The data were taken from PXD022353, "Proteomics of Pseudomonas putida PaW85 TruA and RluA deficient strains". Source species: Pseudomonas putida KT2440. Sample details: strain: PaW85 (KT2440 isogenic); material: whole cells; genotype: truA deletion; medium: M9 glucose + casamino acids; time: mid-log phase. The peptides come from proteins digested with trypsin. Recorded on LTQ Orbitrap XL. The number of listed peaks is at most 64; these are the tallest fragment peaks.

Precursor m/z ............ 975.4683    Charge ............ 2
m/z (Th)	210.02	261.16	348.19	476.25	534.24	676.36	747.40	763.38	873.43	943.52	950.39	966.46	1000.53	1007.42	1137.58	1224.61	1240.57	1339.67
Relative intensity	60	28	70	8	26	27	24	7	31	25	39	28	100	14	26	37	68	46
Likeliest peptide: GFGYSVDSHGPVASLQSGGK, probability 0.99
Modified residues: none
Formula: C85H128N24O29
Matched intensity: 77%
Bond coverage: 12 of 19
From protein: 3-phosphoshikimate 1-carboxyvinyltransferase (aroA, Q88M05)
Protein positions: 514-533
Organism: Pseudomonas putida
Annotated peaks: 261.16 is y3, 348.19 is y4, 476.25 is y5, 676.36 is y7, 747.40 is y8, 943.52 is y10, 1000.53 is y11, 1137.58 is y12, 1224.61 is y13, 1339.67 is y14, 763.38 is y16++, 873.43 is y18++, 950.39 is b9, 1007.42 is b10, 966.46 is precursor-H2O++